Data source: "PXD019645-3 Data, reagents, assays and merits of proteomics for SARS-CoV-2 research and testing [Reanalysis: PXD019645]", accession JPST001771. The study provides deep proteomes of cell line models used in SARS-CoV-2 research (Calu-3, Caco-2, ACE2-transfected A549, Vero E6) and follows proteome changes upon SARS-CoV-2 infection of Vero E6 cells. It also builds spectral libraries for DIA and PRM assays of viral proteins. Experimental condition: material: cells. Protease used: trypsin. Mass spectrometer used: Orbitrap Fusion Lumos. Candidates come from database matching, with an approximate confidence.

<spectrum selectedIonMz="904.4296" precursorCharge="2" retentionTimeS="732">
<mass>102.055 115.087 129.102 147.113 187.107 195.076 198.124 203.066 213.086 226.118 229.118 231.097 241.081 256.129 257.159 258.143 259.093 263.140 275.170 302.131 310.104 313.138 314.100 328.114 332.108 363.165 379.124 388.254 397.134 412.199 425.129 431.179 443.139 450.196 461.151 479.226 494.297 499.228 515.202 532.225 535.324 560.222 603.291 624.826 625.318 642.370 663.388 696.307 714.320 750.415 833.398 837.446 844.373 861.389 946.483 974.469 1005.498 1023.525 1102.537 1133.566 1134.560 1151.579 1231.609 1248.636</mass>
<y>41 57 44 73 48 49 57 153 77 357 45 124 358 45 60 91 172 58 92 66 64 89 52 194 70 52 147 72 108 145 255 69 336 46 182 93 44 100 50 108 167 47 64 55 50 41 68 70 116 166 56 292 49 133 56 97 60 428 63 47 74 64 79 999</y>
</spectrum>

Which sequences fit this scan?
EESDVPQWSSQFLQK (confidence 99%)

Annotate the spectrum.
1248.636 [y10], 1023.525 [y8], 241.081 [b2-H2O], 226.118 [internal PQ], 443.139 [b4-H2O], 837.446 [y7], 328.114 [b3-H2O], 461.151 [b4], 259.093 [b2], 535.324 [y4], 750.415 [y6], 203.066 [internal SD], 412.199 [internal PQW], 231.097 [a2], 714.320 [internal PQWSSQ], 532.225 [a5], 499.228 [internal PQWS], 275.170 [y2], 258.143 [y2-NH3], 1231.609 [y10-NH3], 1134.560 [y9-NH3], 147.113 [y1], 388.254 [y3], 332.108 [internal ESD], 431.179 [internal ESDV], 663.388 [y5], 1151.579 [y9], 257.159 [y2-H2O], 198.124 [internal PQ-CO], 624.826 [y10^2], 314.100 [internal ESD-H2O], 363.165 [internal SQF], 1133.566 [y9-H2O], 560.222 [b5], 450.196 [internal SSQF], 129.102 [y1-H2O], 102.055 [a1]

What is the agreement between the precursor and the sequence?
Error +1.2 ppm vs. calculated m/z 904.4285.